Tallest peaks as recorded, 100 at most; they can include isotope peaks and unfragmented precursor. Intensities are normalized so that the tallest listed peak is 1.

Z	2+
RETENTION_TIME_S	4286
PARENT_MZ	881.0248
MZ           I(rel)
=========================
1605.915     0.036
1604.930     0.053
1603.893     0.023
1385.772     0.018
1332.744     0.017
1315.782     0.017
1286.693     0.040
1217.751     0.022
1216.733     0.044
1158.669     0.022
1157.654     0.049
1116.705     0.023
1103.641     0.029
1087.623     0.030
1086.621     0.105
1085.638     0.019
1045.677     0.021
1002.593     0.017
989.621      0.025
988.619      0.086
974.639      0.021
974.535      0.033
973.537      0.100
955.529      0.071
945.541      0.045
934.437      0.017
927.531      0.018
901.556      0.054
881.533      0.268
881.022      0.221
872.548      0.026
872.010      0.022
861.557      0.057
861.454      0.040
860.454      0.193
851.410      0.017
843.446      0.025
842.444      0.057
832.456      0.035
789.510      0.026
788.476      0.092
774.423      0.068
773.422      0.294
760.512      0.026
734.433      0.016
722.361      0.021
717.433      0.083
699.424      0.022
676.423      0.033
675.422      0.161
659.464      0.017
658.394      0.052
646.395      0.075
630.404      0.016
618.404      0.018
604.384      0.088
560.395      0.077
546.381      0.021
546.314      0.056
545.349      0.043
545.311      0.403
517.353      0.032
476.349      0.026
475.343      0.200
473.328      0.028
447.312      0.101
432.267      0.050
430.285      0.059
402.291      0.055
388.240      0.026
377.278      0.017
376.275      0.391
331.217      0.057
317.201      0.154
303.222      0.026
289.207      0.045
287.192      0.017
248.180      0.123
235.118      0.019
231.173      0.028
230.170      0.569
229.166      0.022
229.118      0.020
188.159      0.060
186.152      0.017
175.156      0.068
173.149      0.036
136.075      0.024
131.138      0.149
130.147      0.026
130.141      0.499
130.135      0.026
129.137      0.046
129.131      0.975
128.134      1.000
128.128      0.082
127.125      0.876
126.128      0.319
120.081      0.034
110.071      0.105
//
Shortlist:
1) [TMT6plex]-SLDLDSIIAEVK[TMT6plex]: 99%
Mods: a TMT 6/10/11-plex tag on the N-terminus and a TMT 6/10/11-plex tag on K12
Chemical formula: C73[13C]8H139N15[15N]2O25
Monoisotopic mass: 1760.0337 Da
Mass error: +0.8 ppm
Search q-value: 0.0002
Protein's organism: Homo sapiens
Neutral mass: 1760.035 Da
Order taken from the database: none
Identified fragments: 126.13: reporter; 127.13: reporter; 128.13: reporter; 128.13: reporter; 129.13: reporter; 129.14: reporter; 130.14: reporter; 130.14: reporter; 130.15: reporter; 131.14: reporter; 229.12: LD internal; 230.17: whole tag; 231.17: whole tag iso1; 289.21: a1; 317.20: b1; 376.28: y1; 377.28: y1 iso1; 402.29: a2; 430.29: b2; 475.34: y2; 476.35: y2 iso1; 545.31: b3; 546.31: b3 iso1; 604.38: y3; 630.40: a4; 658.39: b4; 675.42: y4; 676.42: y4 iso1; 773.42: b5; 774.42: b5 iso1; 832.46: a6; 842.44: b6-H2O; 843.45: b6-H2O iso1; 860.45: b6; 861.45: b6 iso1; 872.01: prec-H2O²⁺; 881.02: prec²⁺; 945.54: a7; 955.53: b7-H2O; 973.54: b7; 974.54: b7 iso1; 988.62: y7; 989.62: y7 iso1; 1085.64: y8-H2O; 1086.62: b8; 1087.62: b8 iso1; 1103.64: y8; 1157.65: b9; 1216.73: y9; 1286.69: b10; 1385.77: b11
Further peaks fit a co-eluting peptide: [TMT6plex]-TTLTAAITTVLAK[TMT6plex] (2+, m/z 881.56): 432.27: b2; 447.31: y2; 545.35: b3; 560.40: y3; 646.40: b4; 659.46: y4; 717.43: b5; 760.51: y5; 861.56: y6; 901.56: b7; 974.64: y7; 1045.68: y8

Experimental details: Protease for the digest: trypsin.